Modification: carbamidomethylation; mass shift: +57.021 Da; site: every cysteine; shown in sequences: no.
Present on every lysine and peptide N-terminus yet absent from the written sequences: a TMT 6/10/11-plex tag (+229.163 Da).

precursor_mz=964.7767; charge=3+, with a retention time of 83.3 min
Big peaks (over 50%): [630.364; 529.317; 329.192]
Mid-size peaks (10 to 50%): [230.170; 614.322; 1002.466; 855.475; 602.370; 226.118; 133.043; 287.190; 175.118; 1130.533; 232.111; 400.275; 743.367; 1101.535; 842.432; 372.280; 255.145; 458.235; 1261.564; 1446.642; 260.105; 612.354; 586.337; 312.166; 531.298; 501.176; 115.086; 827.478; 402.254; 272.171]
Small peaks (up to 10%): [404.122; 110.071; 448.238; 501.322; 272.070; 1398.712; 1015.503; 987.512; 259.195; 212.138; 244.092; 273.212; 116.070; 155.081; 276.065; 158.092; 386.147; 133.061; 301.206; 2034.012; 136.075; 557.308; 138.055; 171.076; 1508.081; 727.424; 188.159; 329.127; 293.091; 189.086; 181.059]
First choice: GIETPQCDQSTGQCVCVEGVEGPR
Certainty: secure
Modified residues: only the fixed ones
Calculated monoisotopic mass: 2891.3051 Da
Share of listed intensity explained: 84%
Bonds covered: 20 of 23
From protein: Laminin subunit beta-1 (LAMB1, P07942)
Position in protein: 1138-1161
Stretches of unproven order: Q9-T11, G12-Q13
Fragment assignments: 133.043: C(cam) immonium, 155.081: internal-GP, 158.092: y_1-NH3, 171.076: internal-ST-H2O, 175.118: y_1, 189.086: internal-ST, 226.118: internal-PQ, 230.170: whole tag, 232.111: internal-CV-CO, 244.092: internal-DQ, 255.145: y_2-NH3, 259.195: a_1, 260.105: internal-CV, 272.171: y_2, 276.065: internal-CD, 287.190: b_1, 312.166: y_3-NH3, 329.192: y_3, 372.280: a_2, 386.147: internal-PQC, 400.275: b_2, 404.122: internal-QCD, 458.235: y_4, 501.176: internal-PQCD, 501.322: a_3, 529.317: b_3, 557.308: y_5, 602.370: a_4, 612.354: b_4-H2O, 614.322: y_6, 630.364: b_4, 727.424: b_5, 743.367: y_7, 827.478: a_6, 842.432: y_8, 855.475: b_6, 987.512: a_7, 1002.466: y_9, 1015.503: b_7, 1101.535: y_10, 1130.533: b_8, 1261.564: y_11, 1446.642: y_13

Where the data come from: The sample originates from Homo sapiens. The protease here was trypsin. The experiment used Q Exactive as its mass spectrometer.